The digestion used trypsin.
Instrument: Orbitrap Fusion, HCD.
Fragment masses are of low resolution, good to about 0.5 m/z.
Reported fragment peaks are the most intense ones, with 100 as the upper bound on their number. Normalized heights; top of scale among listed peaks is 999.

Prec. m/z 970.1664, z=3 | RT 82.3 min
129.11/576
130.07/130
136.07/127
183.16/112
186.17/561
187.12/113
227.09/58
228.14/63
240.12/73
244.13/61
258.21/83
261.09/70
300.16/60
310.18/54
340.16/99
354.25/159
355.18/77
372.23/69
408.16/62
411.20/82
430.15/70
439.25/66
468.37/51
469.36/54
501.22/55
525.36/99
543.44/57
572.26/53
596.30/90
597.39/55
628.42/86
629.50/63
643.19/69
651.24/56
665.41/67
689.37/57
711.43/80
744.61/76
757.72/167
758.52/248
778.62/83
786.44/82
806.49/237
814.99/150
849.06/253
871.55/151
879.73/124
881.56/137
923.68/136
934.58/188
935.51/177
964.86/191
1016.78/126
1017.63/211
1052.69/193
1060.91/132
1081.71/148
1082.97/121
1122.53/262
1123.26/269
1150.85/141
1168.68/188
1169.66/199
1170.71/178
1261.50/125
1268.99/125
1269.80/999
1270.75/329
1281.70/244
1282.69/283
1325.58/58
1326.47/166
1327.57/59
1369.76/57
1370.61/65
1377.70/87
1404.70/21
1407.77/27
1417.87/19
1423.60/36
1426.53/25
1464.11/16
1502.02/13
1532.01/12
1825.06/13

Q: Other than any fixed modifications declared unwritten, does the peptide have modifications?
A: Modifications to report: none.

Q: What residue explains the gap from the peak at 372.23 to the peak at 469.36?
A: The separation is 97.13, consistent with proline (P) at residue mass 97.05.

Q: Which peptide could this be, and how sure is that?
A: GEGKPLEVFQYEHILSFGAPLANTYK
Chance of being right: 0.99

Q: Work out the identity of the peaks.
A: 129.11 [y1-H2O+], 186.17 [b4++], 1281.70 [y12+], 806.49 [y7+], 1168.68 [y11+], 934.58 [y9+], 757.72 [y14-H2O++ or b13++], 354.25 [b4-H2O+], 1081.71 [y10+], 136.07 [Imm-Y], 1016.78 [b18++], 525.36 [y4+], 596.30 [y5+], 1377.70 [b12+], 411.20 [y3+], 711.43 [b7+], 372.23 [b4+], 439.25 [y8++], 244.13 [b3+], 469.36 [b5+], 310.18 [y2+], 1426.53 [y25++], 1532.01 [y14+]

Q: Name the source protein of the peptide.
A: Unconventional myosin-X (Myo10, F8VQB6), residues 1990 to 2015.

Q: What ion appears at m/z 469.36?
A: It is b5+ at m/z 469.36: the first 5 residues (GEGKP), charge 1+.